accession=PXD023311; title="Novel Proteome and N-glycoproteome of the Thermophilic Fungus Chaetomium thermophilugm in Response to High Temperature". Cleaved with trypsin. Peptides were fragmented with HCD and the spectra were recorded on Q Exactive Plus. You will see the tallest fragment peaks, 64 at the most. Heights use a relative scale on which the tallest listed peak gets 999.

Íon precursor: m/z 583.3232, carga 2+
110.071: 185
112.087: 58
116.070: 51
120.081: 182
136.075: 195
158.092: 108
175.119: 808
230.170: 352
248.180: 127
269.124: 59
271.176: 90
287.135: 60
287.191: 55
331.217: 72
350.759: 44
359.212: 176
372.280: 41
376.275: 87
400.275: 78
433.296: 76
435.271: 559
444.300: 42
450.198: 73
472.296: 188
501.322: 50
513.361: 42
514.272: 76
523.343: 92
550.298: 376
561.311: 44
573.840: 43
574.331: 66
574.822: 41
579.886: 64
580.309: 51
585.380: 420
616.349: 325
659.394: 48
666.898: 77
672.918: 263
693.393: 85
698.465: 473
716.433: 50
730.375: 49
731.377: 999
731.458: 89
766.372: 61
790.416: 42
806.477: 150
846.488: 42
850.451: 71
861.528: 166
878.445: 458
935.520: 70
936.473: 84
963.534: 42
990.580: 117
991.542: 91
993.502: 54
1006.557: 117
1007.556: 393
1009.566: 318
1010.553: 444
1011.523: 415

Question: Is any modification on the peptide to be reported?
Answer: Yes: a TMT 6/10/11-plex tag on the N-terminus.

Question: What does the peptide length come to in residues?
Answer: Peptide length = 8 residues.

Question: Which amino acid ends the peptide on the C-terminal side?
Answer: That is arginine (R).

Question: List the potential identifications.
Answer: {"(tmt)-GLTDDFIR": "99%"}

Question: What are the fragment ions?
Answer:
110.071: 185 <unknown>
112.087: 58 <immonium R-NH3>
116.070: 51 <unknown>
120.081: 182 <immonium F>
136.075: 195 <unknown>
158.092: 108 <y(1)-NH3>
175.119: 808 <y(1)>
230.170: 352 <intact tag>
248.180: 127 <unknown>
269.124: 59 <unknown>
271.176: 90 <y(2)-NH3>
287.135: 60 <unknown>
287.191: 55 <b(1)>
331.217: 72 <unknown>
350.759: 44 <unknown>
359.212: 176 <unknown>
372.280: 41 <a(2)>
376.275: 87 <unknown>
400.275: 78 <b(2)>
433.296: 76 <unknown>
435.271: 559 <y(3)>
444.300: 42 <unknown>
450.198: 73 <unknown>
472.296: 188 <unknown>
501.322: 50 <b(3)>
513.361: 42 <unknown>
514.272: 76 <unknown>
523.343: 92 <unknown>
550.298: 376 <y(4)>
561.311: 44 <unknown>
573.840: 43 <unknown>
574.331: 66 <unknown>
574.822: 41 <unknown>
579.886: 64 <unknown>
580.309: 51 <unknown>
585.380: 420 <unknown>
616.349: 325 <b(4)>
659.394: 48 <unknown>
666.898: 77 <unknown>
672.918: 263 <unknown>
693.393: 85 <unknown>
698.465: 473 <unknown>
716.433: 50 <unknown>
730.375: 49 <unknown>
731.377: 999 <b(5)>
731.458: 89 <unknown>
766.372: 61 <y(6)>
790.416: 42 <unknown>
806.477: 150 <unknown>
846.488: 42 <unknown>
850.451: 71 <a(6)>
861.528: 166 <unknown>
878.445: 458 <b(6)>
935.520: 70 <unknown>
936.473: 84 <unknown>
963.534: 42 <unknown>
990.580: 117 <unknown>
991.542: 91 <unknown>
993.502: 54 <unknown>
1006.557: 117 <unknown>
1007.556: 393 <unknown>
1009.566: 318 <unknown>
1010.553: 444 <unknown>
1011.523: 415 <unknown>
Probable co-eluting peptide: (tmt)-EILLYER, 2+, precursor 582.85. Ions: 472.296 is b(2) | 580.309 is y(4) | 585.380 is b(3) | 693.393 is y(5) | 698.465 is b(4) | 806.477 is y(6) | 861.528 is b(5)